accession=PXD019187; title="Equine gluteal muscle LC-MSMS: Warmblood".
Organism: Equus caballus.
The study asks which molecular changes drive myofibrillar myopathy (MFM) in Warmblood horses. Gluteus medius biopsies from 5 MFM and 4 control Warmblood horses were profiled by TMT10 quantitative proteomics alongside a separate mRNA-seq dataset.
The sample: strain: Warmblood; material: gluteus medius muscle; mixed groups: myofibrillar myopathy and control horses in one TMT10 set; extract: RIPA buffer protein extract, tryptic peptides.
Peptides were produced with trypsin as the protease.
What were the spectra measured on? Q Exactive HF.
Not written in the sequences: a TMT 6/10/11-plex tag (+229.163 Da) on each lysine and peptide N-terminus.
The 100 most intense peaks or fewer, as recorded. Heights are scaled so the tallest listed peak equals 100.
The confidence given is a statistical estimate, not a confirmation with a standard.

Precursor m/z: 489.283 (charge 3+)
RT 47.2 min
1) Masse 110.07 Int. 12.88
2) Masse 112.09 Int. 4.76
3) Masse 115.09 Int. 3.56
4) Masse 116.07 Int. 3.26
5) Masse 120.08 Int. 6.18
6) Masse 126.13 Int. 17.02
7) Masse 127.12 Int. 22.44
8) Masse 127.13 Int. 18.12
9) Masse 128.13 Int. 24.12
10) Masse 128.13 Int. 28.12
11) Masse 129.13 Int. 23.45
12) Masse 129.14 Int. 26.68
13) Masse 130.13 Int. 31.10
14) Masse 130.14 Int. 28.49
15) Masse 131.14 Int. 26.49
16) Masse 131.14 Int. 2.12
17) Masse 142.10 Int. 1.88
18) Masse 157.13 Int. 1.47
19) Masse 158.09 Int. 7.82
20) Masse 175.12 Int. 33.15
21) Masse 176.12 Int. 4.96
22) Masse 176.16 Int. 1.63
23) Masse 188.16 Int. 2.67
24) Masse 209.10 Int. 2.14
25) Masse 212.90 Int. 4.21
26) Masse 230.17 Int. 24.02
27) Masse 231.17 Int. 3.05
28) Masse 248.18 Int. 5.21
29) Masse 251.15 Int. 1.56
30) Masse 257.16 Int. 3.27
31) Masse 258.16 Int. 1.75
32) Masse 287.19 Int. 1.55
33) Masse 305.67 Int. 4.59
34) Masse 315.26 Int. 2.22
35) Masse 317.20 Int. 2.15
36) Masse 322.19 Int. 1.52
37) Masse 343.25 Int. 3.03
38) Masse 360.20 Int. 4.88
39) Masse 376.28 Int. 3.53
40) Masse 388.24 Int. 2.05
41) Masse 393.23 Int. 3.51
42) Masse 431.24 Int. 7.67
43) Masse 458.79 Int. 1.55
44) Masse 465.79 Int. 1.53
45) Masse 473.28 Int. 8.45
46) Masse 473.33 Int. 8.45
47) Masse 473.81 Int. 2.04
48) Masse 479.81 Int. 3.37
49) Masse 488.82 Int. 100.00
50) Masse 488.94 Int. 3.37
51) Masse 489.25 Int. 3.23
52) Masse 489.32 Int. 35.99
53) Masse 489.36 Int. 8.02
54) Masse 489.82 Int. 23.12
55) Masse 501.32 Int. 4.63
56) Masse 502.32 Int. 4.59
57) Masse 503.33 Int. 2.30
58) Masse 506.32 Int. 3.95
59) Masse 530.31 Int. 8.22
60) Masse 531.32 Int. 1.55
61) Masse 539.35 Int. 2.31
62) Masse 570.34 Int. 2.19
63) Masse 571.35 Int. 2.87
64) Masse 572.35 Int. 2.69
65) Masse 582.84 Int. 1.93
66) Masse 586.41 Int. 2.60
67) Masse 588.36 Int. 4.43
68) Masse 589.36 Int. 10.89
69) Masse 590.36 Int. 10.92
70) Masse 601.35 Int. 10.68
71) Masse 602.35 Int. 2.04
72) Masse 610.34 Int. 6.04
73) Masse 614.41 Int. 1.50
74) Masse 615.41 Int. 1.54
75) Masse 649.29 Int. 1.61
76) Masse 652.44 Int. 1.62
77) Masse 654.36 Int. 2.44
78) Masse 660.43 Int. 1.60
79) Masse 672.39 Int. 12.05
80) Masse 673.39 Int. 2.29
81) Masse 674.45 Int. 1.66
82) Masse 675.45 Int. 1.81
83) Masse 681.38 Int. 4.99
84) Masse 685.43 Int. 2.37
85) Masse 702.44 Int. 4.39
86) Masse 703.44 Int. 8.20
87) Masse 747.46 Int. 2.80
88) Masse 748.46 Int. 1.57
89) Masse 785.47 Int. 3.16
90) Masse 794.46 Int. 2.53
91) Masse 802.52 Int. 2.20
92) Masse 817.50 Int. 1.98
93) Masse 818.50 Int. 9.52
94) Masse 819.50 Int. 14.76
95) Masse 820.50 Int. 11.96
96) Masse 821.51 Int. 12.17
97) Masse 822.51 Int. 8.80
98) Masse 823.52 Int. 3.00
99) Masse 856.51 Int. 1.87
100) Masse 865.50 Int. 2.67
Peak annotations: 175.12 -> y1 | 360.20 -> y3 | 473.28 -> y4 | 610.34 -> y5 | 305.67 -> y5++ | 681.38 -> y6 | 794.46 -> y7 | 865.50 -> y8 | 317.20 -> b1 | 431.24 -> b2 | 530.31 -> b3 | 601.35 -> b4 | 672.39 -> b5 | 785.47 -> b6 | 856.51 -> b7 | 158.09 -> y1-NH3 | 322.19 -> internal LAH | 110.07 -> imm(H) | 112.09 -> imm(R-NH3) | 230.17 -> whole tag | 126.13 -> reporter ion | 127.12 -> reporter ion | 127.13 -> reporter ion | 128.13 -> reporter ion | 128.13 -> reporter ion | 129.13 -> reporter ion | 129.14 -> reporter ion | 130.13 -> reporter ion | 130.14 -> reporter ion | 131.14 -> reporter ion | 131.14 -> reporter ion | 176.12 -> y1 isotope | 231.17 -> whole tag isotope | 531.32 -> b3 isotope | 602.35 -> b4 isotope | 673.39 -> b5 isotope
Top candidate: SNVAALAHLQGR
How sure: very strong
Lower-ranked matches: none close
Molecular formula: C60[13C]4H109N20[15N]O18; Calculated monoisotopic mass: 1464.8364 Da; Bonds covered: 10 of 11; Organism: Equus caballus; Measured neutral mass: 1464.827 Da